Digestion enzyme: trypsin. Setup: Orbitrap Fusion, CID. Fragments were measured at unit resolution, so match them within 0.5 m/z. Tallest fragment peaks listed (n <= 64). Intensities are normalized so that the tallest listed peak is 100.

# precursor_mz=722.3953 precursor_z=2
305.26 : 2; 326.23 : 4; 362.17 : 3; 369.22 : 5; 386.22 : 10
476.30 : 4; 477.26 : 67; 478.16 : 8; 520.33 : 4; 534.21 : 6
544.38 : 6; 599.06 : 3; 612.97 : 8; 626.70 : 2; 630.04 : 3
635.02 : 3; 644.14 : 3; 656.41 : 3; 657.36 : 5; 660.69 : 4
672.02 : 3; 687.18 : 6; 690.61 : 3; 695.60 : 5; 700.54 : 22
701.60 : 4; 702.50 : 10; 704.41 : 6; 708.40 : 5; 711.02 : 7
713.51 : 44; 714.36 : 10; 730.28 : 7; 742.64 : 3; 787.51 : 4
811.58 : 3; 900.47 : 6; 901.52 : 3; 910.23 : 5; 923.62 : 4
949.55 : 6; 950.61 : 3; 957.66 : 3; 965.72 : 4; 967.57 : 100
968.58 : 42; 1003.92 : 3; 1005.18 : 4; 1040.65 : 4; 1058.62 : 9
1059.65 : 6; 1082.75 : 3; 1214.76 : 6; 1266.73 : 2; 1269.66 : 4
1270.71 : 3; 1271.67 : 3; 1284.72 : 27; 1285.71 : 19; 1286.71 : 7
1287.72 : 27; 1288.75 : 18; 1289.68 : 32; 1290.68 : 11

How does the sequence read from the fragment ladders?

Precursor m/z 722.3953, charge 2+, neutral mass 1442.776 Da.

Beginning at water plus a proton (19.018), read the y ions from the C-terminus:
y 386.22: +367.20 = a stretch that the mass alone does not identify
y 544.38: +158.16 = a gap that fits A + S, or G + T (order open)
y 657.36: +112.98 = L/I
y 714.36: +57.00 = G
y 967.57: +253.21 = a gap that fits P + R (order open)
Difference between MH+ and the last y ion: 476.21 = a gap that fits A + T, or D + G, after taking off the terminal +304.21 (order open)

Series: b; read from: N-terminus; start: a proton (1.007):
b1 362.17: +361.16 = G with the terminal +304.21
b2 477.26: +115.09 = D
b3 534.21: +56.95 = G
b5 730.28: +196.07 = a gap that fits P + V (order open)
b6 787.51: +57.23 = G
b7 900.47: +112.96 = L/I
b8 957.66: +57.19 = G
b9 1058.62: +100.96 = T
b 1269.66: +211.04 = a gap that fits N + P (order open)
The last b ion falls 156.11 short of MH+ minus water, which corresponds to R

Sequence with mass gaps: (tmtpro)-GDG<196.07>GLGT<211.04>R. L stands for leucine or isoleucine, which have the same mass.

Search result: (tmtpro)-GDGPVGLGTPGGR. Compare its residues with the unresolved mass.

- PV: calculated 196.121, observed 196.07
- PGG: calculated 211.096, observed 211.04
The whole peptide comes to 1442.780 Da, against 1442.776 measured.

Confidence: 99%
Peak annotations: 967.57 -> y11 | 477.26 -> b2 | 713.51 -> p-H2O++ | 968.58 -> y11 isotope | 714.36 -> y8 | 702.50 -> a5 | 386.22 -> y4 | 1058.62 -> b9 | 478.16 -> b2 isotope | 730.28 -> b5 | 900.47 -> b7 | 544.38 -> y6 | 534.21 -> b3 | 949.55 -> y11-H2O | 1059.65 -> b9 isotope | 657.36 -> y7 | 369.22 -> y4-NH3 | 787.51 -> b6 | 1040.65 -> b9-H2O | 1269.66 -> b12 | 362.17 -> b1 | 901.52 -> b7 isotope | 1270.71 -> b12 isotope | 950.61 -> y11-H2O isotope | 957.66 -> b8